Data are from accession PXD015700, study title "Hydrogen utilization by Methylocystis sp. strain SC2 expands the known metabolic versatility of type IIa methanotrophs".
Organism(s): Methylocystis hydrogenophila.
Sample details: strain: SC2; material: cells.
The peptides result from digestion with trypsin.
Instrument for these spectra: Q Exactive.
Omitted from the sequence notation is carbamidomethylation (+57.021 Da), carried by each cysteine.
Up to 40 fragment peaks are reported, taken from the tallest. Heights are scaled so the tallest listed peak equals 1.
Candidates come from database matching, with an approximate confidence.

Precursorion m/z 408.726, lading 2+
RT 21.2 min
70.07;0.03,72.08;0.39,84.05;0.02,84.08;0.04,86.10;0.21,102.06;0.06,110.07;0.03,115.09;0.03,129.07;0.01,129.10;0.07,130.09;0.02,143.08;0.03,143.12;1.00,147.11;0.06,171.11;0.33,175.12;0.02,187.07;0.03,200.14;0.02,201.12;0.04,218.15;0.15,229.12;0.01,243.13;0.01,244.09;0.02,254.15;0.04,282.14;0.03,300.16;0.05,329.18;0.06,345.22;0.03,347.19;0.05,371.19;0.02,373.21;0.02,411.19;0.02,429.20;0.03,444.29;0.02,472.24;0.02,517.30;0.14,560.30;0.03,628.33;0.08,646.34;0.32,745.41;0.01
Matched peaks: immonium V at 72.08, immonium E-H2O at 84.05, immonium K-NH3 at 84.08, immonium L/I at 86.10, immonium E at 102.06, y1-H2O at 129.10, y1-NH3 at 130.09, a2 at 143.12, y1 at 147.11, b2 at 171.11, EG internal at 187.07, y2-H2O at 200.14, y2-NH3 at 201.12, y2 at 218.15, VE internal at 229.12, IE internal at 243.13, b3-H2O at 282.14, b3 at 300.16, y3-H2O at 329.18, y3 at 347.19, GIEA internal at 371.19, y7++ at 373.21, EGIE internal at 429.20, y5 at 517.30, y6-H2O at 628.33, y6 at 646.34, y7 at 745.41
Best hit: AVEGIEAK
Estimated probability: 99%
Modified residues: none
Chemical formula: C35H61N9O13
Calculated mass: 815.4389 Da
Intensity explained: 91%
Cleavages seen: 6 of 7
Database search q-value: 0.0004
Order taken from the database: G4-I5